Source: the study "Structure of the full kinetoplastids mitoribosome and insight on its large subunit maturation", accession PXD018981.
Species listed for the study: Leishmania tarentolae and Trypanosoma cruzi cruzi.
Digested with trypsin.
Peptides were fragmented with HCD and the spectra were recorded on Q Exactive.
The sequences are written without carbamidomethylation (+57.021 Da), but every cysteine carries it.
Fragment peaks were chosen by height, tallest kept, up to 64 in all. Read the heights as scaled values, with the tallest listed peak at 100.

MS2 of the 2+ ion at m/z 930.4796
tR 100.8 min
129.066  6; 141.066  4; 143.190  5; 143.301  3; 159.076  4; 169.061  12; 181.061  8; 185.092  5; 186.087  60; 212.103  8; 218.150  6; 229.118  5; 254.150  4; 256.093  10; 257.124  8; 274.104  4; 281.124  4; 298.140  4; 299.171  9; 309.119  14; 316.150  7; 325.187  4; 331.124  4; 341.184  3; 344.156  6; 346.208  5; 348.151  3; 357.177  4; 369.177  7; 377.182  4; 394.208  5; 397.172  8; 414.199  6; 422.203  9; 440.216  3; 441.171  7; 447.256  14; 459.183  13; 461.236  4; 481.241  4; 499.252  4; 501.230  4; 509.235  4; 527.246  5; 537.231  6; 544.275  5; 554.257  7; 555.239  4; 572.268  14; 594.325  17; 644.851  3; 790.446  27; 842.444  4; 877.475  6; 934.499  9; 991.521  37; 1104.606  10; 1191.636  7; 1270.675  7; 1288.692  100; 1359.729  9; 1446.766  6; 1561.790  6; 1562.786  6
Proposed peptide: GQIDSAPSLGGSPVFTQAK [very strong]
PTMs: none
Calculated mass: 1858.9425 Da
Species: Leishmania tarentolae
Neutral mass: 1858.945 Da
Fragment ions:
218.150  y2
346.208  y3
447.256  y4
594.325  y5
790.446  y7
877.475  y8
934.499  y9
991.521  y10
1104.606  y11
1191.636  y12
1288.692  y13
644.851  y13 2+
1359.729  y14
1446.766  y15
1561.790  y16
186.087  b2
299.171  b3
414.199  b4
501.230  b5
572.268  b6
1270.675  y13-H2O
169.061  b2-NH3
397.172  b4-NH3
554.257  b6-H2O
555.239  b6-NH3
544.275  a6
141.066  int(SA-H2O)
159.076  int(SA)
185.092  int(PS)
229.118  int(ID)
256.093  int(DSA-H2O)
274.104  int(DSA)
298.140  int(IDS-H2O)
316.150  int(IDS)
341.184  int(GSPV)
357.177  int(QID)
377.182  int(FTQ)
499.252  int(PSLGGS)
1562.786  y16 iso1